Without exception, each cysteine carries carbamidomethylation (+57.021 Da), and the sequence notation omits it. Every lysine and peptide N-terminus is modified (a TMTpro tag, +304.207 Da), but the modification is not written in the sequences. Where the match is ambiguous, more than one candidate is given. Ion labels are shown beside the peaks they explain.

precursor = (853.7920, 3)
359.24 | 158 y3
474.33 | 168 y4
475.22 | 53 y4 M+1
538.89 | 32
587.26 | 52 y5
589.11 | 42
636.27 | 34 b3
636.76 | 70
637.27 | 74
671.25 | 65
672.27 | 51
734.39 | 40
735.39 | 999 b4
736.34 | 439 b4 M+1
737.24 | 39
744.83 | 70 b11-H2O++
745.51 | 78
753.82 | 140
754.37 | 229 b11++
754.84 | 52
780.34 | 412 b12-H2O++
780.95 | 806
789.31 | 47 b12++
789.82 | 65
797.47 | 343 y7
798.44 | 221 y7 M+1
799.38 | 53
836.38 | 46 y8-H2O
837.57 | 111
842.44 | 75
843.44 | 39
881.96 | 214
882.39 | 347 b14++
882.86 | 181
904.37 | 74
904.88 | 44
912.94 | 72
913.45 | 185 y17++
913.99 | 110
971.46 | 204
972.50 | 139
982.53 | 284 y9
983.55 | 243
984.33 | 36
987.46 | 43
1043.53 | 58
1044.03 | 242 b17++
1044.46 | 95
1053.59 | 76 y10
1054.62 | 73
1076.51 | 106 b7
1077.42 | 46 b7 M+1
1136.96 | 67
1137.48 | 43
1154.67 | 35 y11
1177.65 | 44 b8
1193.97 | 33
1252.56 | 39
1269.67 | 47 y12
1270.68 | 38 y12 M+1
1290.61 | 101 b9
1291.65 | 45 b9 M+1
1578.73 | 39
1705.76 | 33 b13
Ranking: {"SDEVPPFTLDTAQGPLLDALR": "99%"}
Explained intensity: 57%
Cleavages seen: 13 of 20
Taxon: Streptomyces formicae

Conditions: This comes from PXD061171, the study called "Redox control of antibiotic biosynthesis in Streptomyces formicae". Organism of origin: Streptomyces formicae. Conditions of this sample: material: whole-cell biomass; medium: SFM agar; time: 5 days growth. The proteins were cleaved with trypsin. The fragmentation method was CID, and the measurements were made on Orbitrap Eclipse. Fragment tolerance: 0.5 m/z.